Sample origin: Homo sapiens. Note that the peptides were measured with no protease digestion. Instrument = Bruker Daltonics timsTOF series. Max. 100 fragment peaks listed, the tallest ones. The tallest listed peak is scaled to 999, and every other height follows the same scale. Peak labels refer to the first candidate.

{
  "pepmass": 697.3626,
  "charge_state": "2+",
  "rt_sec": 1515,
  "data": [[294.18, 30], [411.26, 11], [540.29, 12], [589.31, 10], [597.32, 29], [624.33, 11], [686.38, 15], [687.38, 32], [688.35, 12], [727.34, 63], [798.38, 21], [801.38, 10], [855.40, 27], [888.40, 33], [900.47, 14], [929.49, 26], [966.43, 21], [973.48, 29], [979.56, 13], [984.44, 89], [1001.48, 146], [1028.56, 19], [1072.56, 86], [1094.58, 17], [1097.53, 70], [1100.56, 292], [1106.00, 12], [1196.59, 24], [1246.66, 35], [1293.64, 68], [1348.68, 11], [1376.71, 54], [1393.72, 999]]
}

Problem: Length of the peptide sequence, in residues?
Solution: It has 12 residues.

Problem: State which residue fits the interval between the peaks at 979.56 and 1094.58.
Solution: The residue matching the gap of 115.02 is aspartate (D), residue mass 115.03.

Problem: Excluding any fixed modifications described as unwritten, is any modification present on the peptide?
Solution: None to report.

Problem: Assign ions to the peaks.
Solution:
- 1393.72: precursor
- 1100.56: b10
- 1001.48: b9
- 984.44: b9-NH3
- 1072.56: a10
- 888.40: b8
- 294.18: y2
- 973.48: a9
- 597.32: y10 2+
- 1094.58: y9
- 979.56: y8
- 688.35: precursor-H2O 2+
- 801.38: b7

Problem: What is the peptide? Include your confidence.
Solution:
#1 AEVDTRESLVKF (99%)

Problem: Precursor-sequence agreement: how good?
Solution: Theoretical m/z 697.3697; mass error -10.2 ppm.

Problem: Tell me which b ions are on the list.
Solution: b7, b8, b9 and b10.